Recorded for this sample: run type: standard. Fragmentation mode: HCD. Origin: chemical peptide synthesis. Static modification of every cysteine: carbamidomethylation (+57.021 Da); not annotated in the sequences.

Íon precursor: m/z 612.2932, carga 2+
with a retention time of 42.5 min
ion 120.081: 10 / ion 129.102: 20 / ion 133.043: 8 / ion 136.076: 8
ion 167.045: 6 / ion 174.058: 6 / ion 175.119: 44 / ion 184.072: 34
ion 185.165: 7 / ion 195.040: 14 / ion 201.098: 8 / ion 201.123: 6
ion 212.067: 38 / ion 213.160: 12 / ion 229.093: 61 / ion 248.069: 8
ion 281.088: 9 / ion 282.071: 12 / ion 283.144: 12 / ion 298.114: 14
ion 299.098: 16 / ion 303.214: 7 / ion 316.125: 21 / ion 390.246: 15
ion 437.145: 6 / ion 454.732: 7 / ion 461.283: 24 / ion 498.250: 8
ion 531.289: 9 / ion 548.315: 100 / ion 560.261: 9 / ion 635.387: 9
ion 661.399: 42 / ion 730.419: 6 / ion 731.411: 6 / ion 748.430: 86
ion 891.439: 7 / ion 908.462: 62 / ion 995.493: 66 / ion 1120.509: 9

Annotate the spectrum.
imm C(cam) at 133.043; y1 at 175.119; a2 at 201.098; internal SI at 201.123; b2-NH3 at 212.067; b2 at 229.093; internal SC at 248.069; b3-H2O at 298.114; b3-NH3 at 299.098; y2 at 303.214; b3 at 316.125; y3 at 390.246; y8++ at 454.732; y4 at 461.283; y9++ at 498.250; y5-NH3 at 531.289; y5 at 548.315; y6 at 661.399; y7-H2O at 730.419; y7-NH3 at 731.411; y7 at 748.430; y8-NH3 at 891.439; y8 at 908.462; y9 at 995.493

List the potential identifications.
  NNSCSISASKR	99%

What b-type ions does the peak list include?
b2 and b3.

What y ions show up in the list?
y1, y2, y3, y4, y5, y6, y7, y8 and y9.

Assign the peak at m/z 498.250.
The peak at m/z 498.250 is assigned to y9++, which represents the last 9 residues (SCSISASKR), charge 2+.